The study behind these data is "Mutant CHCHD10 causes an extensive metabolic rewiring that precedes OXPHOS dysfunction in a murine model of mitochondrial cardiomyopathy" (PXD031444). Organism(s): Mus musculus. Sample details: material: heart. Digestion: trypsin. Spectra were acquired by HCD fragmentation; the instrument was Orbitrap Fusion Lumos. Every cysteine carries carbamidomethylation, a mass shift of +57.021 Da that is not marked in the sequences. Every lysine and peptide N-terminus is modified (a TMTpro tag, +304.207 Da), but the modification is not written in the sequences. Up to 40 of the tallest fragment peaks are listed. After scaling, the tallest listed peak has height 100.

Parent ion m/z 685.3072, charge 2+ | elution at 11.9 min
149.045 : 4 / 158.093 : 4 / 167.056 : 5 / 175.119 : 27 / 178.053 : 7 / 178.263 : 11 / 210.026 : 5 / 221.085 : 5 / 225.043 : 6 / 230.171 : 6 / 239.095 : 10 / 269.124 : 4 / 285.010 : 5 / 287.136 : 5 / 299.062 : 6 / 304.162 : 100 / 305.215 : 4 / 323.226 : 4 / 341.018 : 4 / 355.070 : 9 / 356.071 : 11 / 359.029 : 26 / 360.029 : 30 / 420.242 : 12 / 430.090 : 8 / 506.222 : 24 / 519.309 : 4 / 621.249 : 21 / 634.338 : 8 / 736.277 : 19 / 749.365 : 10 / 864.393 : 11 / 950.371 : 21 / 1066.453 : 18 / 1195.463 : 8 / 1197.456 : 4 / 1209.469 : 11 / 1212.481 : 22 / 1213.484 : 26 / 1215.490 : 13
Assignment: DVDDDSDER
Reliability: firm
Matched intensity: 54%
Backbone bonds with an ion: 7 of 8
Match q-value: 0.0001
Protein's organism: Mus musculus
Order not shown by the fragments: S6-D7
Matched peaks:
158.093 → y1-17
175.119 → y1
287.136 → y2-17
304.162 → y2
305.215 → whole tag
420.242 → b1
506.222 → y4
519.309 → b2
621.249 → y5
634.338 → b3
736.277 → y6
749.365 → b4
864.393 → b5
950.371 → y8
1066.453 → b7